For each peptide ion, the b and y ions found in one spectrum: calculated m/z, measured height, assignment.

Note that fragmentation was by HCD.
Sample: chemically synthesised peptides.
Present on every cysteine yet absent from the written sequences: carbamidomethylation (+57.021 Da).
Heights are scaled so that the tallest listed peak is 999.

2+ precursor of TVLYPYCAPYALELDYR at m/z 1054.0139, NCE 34
175.119 <396> <y1>
201.123 <999> <b2>
314.207 <390> <b3>
338.182 <572> <y2>
566.293 <122> <y4>
1139.573 <557> <y9>
1210.610 <235> <y10>
1370.641 <174> <y11>
1630.757 <728> <y13>

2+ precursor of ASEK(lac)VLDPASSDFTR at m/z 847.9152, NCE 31
175.119 <999> <y1>
276.167 <23> <y2>
288.119 <103> <b3>
423.235 <97> <y3>
488.235 <215> <b4>
492.256 <49> <b9++>
579.288 <8> <b11++>
587.304 <71> <b5>
625.294 <13> <y5>
700.388 <20> <b6>
783.363 <57> <y7>
815.415 <30> <b7>
880.416 <346> <y8>
995.443 <241> <y9>
1108.527 <219> <y10>
1207.595 <80> <y11>
1407.711 <83> <y12>

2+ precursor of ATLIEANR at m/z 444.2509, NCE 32
173.092 <301> <b2>
175.119 <170> <y1>
245.124 <3> <y4++>
286.176 <103> <b3>
289.162 <36> <y2>
301.666 <67> <y5++>
358.208 <32> <y6++>
360.199 <292> <y3>
399.260 <17> <b4>
408.732 <8> <y7++>
489.242 <999> <y4>
528.303 <1> <b5>
599.340 <2> <b6>
602.326 <915> <y5>
713.383 <1> <b7>
715.410 <541> <y6>
816.457 <28> <y7>

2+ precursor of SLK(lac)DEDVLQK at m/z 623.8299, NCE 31
147.113 <303> <y1>
201.123 <424> <b2>
275.171 <330> <y2>
366.200 <9> <y6++>
388.255 <405> <y3>
401.239 <389> <b3>
423.714 <1> <y7++>
486.748 <2> <b8++>
487.324 <226> <y4>
516.266 <37> <b4>
523.772 <511> <y8++>
580.314 <122> <y9++>
602.351 <161> <y5>
645.309 <15> <b5>
731.393 <325> <y6>
760.336 <35> <b6>
846.420 <999> <y7>
859.404 <36> <b7>
972.488 <13> <b8>
1046.536 <841> <y8>
1100.547 <4> <b9>
1159.620 <4> <y9>

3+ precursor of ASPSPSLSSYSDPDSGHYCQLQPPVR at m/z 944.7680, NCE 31
159.076 <259> <b2>
175.119 <356> <y1>
343.161 <83> <b4>
371.240 <34> <y3>
440.214 <14> <b5>
468.293 <999> <y4>
527.246 <35> <b6>
596.352 <95> <y5>
640.330 <66> <b7>
649.327 <130> <y10++>
677.838 <10> <y11++>
709.436 <11> <y6>
721.354 <43> <y12++>
727.362 <29> <b8>
814.394 <10> <b9>
827.394 <989> <y14++>
837.494 <44> <y7>
884.907 <27> <y15++>
918.390 <36> <b18++>
928.423 <520> <y16++>
997.525 <201> <y8>
1009.955 <152> <y17++>
1053.471 <185> <y18++>
1096.987 <464> <y19++>
1118.976 <45> <b21++>
1153.529 <172> <y20++>
1160.588 <229> <y9>
1197.045 <32> <y21++>
1245.571 <378> <y22++>
1289.087 <24> <y23++>
1297.647 <82> <y10>
1441.700 <21> <y12>
1653.780 <74> <y14>

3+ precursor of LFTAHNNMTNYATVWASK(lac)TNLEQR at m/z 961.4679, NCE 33
175.119 <202> <y1>
261.160 <91> <b2>
303.178 <398> <y2>
432.220 <273> <y3>
572.764 <140> <b10++>
659.347 <230> <y5>
684.346 <131> <b6>
760.395 <659> <y6>
798.389 <114> <b7>
960.511 <220> <y7>
1030.477 <78> <b9>
1047.543 <999> <y8>
1118.580 <779> <y9>
1144.520 <423> <b10>
1304.659 <866> <y10>
1307.584 <169> <b11>
1403.728 <117> <y11>
1479.669 <84> <b13>
1504.775 <124> <y12>
1578.737 <97> <b14>

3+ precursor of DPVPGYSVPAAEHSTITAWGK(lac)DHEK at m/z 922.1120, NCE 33
147.113 <95> <y1>
213.087 <956> <b2>
276.155 <52> <y2>
312.155 <554> <b3>
413.214 <283> <y3>
486.233 <405> <y7++>
528.241 <145> <y4>
728.357 <72> <y5>
785.379 <381> <y6>
791.386 <72> <y13++>
891.426 <59> <y15++>
971.458 <300> <y7>
975.471 <999> <y17++>
1025.005 <63> <y18++>
1042.495 <203> <y8>
1068.521 <151> <y19++>
1143.543 <363> <y9>
1150.053 <72> <y20++>
1178.564 <140> <y21++>
1227.090 <639> <y22++>
1256.627 <150> <y10>
1357.675 <206> <y11>
1444.707 <249> <y12>
1581.766 <131> <y13>
1949.935 <233> <y17>

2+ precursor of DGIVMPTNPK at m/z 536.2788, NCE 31
147.113 <212> <y1>
173.056 <56> <b2>
244.166 <317> <y2>
278.658 <29> <y5++>
286.140 <584> <b3>
358.208 <153> <y3>
385.208 <212> <b4>
459.256 <41> <y4>
478.765 <3> <y9++>
516.249 <19> <b5>
556.309 <999> <y5>
687.349 <633> <y6>
786.418 <643> <y7>
828.392 <2> <b8>
925.445 <23> <b9>

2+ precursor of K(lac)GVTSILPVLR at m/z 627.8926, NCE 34
175.119 <296> <y1>
258.145 <489> <b2>
288.203 <41> <y2>
357.213 <615> <b3>
386.234 <6> <b7++>
387.271 <13> <y3>
458.261 <65> <b4>
484.295 <6> <b9++>
484.324 <448> <y4>
545.293 <17> <b5>
597.408 <317> <y5>
658.377 <6> <b6>
710.492 <211> <y6>
771.461 <7> <b7>
797.524 <559> <y7>
898.572 <999> <y8>
997.640 <293> <y9>
1054.662 <429> <y10>